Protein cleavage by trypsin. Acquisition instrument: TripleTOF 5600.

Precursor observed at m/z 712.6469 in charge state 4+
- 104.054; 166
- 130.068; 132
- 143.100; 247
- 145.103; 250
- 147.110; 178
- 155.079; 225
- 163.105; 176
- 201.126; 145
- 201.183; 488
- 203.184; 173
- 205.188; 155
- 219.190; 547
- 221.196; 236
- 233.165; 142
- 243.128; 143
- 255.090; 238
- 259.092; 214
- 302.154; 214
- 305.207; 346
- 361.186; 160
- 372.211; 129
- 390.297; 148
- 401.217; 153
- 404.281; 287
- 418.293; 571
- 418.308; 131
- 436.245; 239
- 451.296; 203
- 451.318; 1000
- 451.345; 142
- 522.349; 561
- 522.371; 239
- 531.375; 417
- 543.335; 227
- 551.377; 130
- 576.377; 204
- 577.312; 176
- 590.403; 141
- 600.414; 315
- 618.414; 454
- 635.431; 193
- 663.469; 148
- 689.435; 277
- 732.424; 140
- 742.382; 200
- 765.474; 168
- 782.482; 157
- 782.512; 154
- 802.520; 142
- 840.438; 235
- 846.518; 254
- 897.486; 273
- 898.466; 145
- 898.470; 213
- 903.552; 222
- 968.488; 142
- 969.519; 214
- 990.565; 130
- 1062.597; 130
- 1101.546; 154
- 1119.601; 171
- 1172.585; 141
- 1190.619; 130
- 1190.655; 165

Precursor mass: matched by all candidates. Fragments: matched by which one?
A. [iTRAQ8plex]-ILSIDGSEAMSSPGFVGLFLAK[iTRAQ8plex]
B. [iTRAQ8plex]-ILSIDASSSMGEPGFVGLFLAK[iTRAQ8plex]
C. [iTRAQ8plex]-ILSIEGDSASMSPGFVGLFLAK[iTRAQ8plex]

Answer: A
The b and y ion matches total 12 for A, 8 for B and 9 for C.

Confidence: high
Fragment matches:
* 104.054 = imm. M
* 361.186 = GFVG internal
* 390.297 = a1
* 401.217 = PGFV internal
* 418.293 = b1
* 451.318 = y1
* 522.349 = y2
* 531.375 = b2
* 590.403 = a3
* 618.414 = b3
* 635.431 = y3
* 765.474 = y4-17
* 782.512 = y4
* 846.518 = b5
* 903.552 = b6
* 990.565 = b7
* 1119.601 = b8
* 1190.655 = b9